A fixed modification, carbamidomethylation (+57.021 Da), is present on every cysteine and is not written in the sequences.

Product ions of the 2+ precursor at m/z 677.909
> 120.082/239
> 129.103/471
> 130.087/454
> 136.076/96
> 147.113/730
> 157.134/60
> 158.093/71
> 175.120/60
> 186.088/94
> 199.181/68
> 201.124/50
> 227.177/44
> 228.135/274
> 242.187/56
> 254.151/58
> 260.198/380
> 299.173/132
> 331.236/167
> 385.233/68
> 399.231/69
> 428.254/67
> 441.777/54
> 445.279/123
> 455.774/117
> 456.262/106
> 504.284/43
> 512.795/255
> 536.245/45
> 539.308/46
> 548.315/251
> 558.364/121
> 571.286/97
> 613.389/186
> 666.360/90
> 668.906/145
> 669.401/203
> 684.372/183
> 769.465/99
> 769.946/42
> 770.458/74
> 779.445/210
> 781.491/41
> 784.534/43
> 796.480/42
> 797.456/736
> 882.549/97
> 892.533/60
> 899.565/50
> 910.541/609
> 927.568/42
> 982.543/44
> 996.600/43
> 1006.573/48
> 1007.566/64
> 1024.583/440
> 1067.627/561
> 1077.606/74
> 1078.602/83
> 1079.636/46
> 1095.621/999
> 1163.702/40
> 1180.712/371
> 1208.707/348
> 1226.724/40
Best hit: EGIRDLILNAIK [confident]
Modifications: none
Formula: C60H107N17O18
Calculated monoisotopic mass: 1353.7980 Da
Matched intensity: 89%
Backbone bonds with an ion: 9 of 11
Order not shown by the fragments: G2-R4
Ions assigned: 129.103: y1-H2O; 130.087: y1-NH3; 147.113: y1; 158.093: int(NA-CO); 186.088: int(NA); 199.181: int(LI-CO); 227.177: int(LI); 228.135: int(LN); 242.187: y2-H2O; 260.198: y2; 299.173: int(LNA); 331.236: y3; 399.231: b7 2+; 428.254: y4-NH3; 445.279: y4; 455.774: b8 2+; 456.262: b4; 504.284: b9-NH3 2+; 512.795: b9 2+; 539.308: b10-H2O 2+; 548.315: b10 2+; 558.364: y5; 571.286: b5; 613.389: y11 2+; 666.360: b6-H2O; 668.906: prec-H2O 2+; 669.401: prec-NH3 2+; 684.372: b6; 769.465: a7; 779.445: b7-H2O; 784.534: y7; 797.456: b7; 882.549: a8; 892.533: b8-H2O; 899.565: y8; 910.541: b8; 1006.573: b9-H2O; 1007.566: b9-NH3; 1024.583: b9; 1067.627: a10; 1077.606: b10-H2O; 1078.602: b10-NH3; 1095.621: b10; 1180.712: a11; 1208.707: b11

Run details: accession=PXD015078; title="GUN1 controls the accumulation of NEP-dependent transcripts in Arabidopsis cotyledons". The material is from Arabidopsis thaliana. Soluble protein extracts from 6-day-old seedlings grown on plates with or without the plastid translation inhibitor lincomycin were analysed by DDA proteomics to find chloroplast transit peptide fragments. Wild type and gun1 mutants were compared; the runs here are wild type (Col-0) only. The sample: strain: Col-0; genotype: wild type; material: seedlings (cotyledons); treatment: none (no lincomycin); time: 6 days after sowing; extract: soluble protein fraction. Proteolytic enzyme: trypsin. Data acquired on Q Exactive.